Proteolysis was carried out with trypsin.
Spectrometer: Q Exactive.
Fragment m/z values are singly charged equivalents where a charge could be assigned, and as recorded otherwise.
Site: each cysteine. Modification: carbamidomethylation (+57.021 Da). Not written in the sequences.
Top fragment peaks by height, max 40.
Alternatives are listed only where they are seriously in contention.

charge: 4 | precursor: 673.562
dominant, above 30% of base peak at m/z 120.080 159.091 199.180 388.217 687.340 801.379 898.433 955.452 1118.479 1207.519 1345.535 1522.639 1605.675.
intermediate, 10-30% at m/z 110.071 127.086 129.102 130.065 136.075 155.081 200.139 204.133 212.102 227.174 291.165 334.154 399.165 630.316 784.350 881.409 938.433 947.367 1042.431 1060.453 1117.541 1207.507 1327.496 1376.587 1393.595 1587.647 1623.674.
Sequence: NN[+0.9840]GGGHANHSLFWETIGPNGGGQPSGK
Confidence: 0.75
Other candidates: N[+0.9840]NGGGHANHSLFWETIGPNGGGQPSGK (0.15); NNGGGHAN[+0.9840]HSLFWETIGPNGGGQPSGK (0.05)
Peaks accounted for (first sequence): y2 = 204.133; y3 = 291.165; y4 = 388.217; y7 = 630.316; y8 = 687.340; y9 = 801.379; y10 = 898.433; y11 = 955.452; b10 = 947.367; b11 = 1060.453; b12 = 1207.519; b13 = 1393.595; b14 = 1522.639; b15 = 1623.674; y1-H2O = 129.102; y9-NH3 = 784.350; y10-NH3 = 881.409; y11-NH3 = 938.433; b11-H2O = 1042.431; b15-H2O = 1605.675; internal GP-CO = 127.086; internal GP = 155.081; internal PN = 212.102; internal FW = 334.154; Imm-H = 110.071; Imm-F = 120.080; Imm-W = 159.091